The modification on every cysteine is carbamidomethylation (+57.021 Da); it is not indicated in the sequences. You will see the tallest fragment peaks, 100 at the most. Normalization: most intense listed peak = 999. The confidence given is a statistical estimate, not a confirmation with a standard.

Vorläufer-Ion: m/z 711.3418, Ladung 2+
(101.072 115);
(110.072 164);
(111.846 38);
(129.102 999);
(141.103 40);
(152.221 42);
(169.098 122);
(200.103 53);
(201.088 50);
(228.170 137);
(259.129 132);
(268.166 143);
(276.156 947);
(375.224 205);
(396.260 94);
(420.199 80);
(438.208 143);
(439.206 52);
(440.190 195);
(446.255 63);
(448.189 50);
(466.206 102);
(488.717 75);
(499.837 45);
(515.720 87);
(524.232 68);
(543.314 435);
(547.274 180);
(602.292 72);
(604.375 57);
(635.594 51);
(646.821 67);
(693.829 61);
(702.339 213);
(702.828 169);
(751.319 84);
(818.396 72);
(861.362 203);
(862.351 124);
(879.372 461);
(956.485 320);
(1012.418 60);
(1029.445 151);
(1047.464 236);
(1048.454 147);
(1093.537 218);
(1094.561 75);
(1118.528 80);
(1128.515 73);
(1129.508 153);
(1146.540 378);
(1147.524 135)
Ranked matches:
- EAQHGNNQPAVKE (0.99)
Chemical formula: C58H92N20O22
Calculated mass: 1420.6695 Da
Precursor mass error: -0.3 ppm
Bonds covered: 9 of 12
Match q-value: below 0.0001
Protein: Aerobic glycerol-3-phosphate dehydrogenase (glpD, Q99UH2)
Organism: Staphylococcus aureus
Neutral mass: 1420.669 Da
Identified fragments: 276.16 = y2, 879.37 = b8, 543.31 = y5, 1146.54 = b11, 956.49 = y9, 1047.46 = b10, 1093.54 = y10, 702.34 = p-H2O 2+, 375.22 = y3, 861.36 = b8-H2O, 440.19 = b8 2+, 547.27 = y10 2+, 702.83 = p-NH3 2+, 110.07 = imm(H), 1129.51 = b11-NH3, 1029.45 = b10-H2O, 438.21 = a4, 268.17 = int PAV, 228.17 = int VK, 259.13 = y2-NH3, 862.35 = b8-NH3, 169.10 = int PA, 101.07 = imm(Q), 466.21 = b4, 396.26 = int PAVK, 515.72 = b10-NH3 2+, 751.32 = b7, 488.72 = b9 2+, 1128.52 = b11-H2O, 602.29 = y11-H2O 2+, 524.23 = b10 2+, 646.82 = y12 2+, 200.10 = int AQ, 201.09 = b2, 141.10 = int PA-CO

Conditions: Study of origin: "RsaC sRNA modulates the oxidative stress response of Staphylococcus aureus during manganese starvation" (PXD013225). The analysed material came from Staphylococcus aureus. Cytoplasmic protein extracts from cells grown 6 h, trypsin digestion, label-free spectral count nanoLC-MS/MS (TripleTOF 5600 or Q Exactive), in triplicate. Sample conditions: material: cytoplasmic proteins; method: label-free nanoLC-MS/MS. Enzyme: trypsin.